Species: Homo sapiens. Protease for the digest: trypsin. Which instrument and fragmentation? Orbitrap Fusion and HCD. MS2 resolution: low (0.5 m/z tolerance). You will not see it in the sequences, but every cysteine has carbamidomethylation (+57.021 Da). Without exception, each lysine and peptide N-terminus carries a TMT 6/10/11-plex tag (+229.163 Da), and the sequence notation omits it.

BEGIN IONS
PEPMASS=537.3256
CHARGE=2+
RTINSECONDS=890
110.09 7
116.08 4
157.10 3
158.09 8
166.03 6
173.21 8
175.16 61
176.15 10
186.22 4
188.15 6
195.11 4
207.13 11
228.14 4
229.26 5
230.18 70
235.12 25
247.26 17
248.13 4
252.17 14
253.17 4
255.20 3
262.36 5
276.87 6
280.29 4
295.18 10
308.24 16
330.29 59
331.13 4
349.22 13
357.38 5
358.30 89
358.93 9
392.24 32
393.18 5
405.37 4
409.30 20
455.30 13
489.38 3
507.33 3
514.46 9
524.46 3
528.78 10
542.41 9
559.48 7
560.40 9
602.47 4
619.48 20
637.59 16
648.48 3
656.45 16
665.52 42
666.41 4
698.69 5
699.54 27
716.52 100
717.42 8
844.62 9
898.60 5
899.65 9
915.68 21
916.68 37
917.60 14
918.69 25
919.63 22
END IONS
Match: QPPLPHR 0.90
Molecular formula: C46[13C]4H81N14[15N]O11
Calculated mass: 1072.6345 Da
Precursor error: +2.0 ppm
Explained intensity: 53%
Bond coverage: 4 of 6
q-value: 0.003
Protein match: KH domain-containing, RNA-binding, signal transduction-associated protein 1 (KHDRBS1, Q07666)
Residues: 37-43
Order not fixed by the main ion series: P3-L4, P5-H6
Interpreted peaks: 110.09 imm H, 157.10 y1-H2O, 158.09 y1-NH3, 175.16 y1, 295.18 y2-NH3, 330.29 a1, 358.30 b1, 358.93 y6++, 392.24 y3-NH3, 393.18 y3-NH3 isotope, 409.30 y3, 455.30 b2, 524.46 a3, 602.47 y5-NH3, 619.48 y5, 648.48 b4-NH3, 665.52 b4, 666.41 b4 isotope, 699.54 y6-NH3, 716.52 y6, 717.42 y6 isotope, 899.65 b6